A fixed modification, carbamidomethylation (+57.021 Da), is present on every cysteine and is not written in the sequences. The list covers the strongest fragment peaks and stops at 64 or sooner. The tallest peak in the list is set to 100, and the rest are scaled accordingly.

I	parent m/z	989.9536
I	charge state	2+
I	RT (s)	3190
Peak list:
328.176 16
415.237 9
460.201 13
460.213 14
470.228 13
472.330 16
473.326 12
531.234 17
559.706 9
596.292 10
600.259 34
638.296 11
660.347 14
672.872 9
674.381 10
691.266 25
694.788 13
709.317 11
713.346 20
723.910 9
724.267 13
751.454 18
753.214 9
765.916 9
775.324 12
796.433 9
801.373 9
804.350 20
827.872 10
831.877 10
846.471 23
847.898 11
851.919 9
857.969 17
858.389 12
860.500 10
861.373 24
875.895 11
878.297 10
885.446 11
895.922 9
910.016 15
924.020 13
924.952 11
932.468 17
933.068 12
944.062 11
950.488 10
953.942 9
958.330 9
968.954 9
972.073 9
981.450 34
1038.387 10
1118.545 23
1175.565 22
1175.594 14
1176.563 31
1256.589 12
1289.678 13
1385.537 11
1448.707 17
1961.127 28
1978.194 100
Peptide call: [Carbamyl]-SITDACIGWEDTDALLR (good)
Formula: C83H131N23O31S
Calculated mass: 1977.9102 Da
Error: -8.9 ppm
Source protein: Phospho-2-dehydro-3-deoxyheptonate aldolase, Phe-sensitive (aroG, P0AB92)
Residues: 323-339
Protein's organism: Escherichia coli
Fragment assignments: prec-NH3 2+ = 981.450; y10 M+1 = 1176.563; b6 = 691.266; b8 = 861.373; y9 = 1118.545; y10 = 1175.565; b7 = 804.350; b5 = 531.234; y8 = 932.468; y12 = 1448.707; y4 = 472.330; b4 = 460.201; y16 2+ = 924.952

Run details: Organisms in this study: Saccharomyces cerevisiae and Escherichia coli str. K-12 substr. W3110. Conditions of this sample: extract: newly synthesised protein eluate (amino acid-blocked streptavidin beads). Proteins were proteolysed with trypsin. Instrument used: Bruker Daltonics timsTOF series.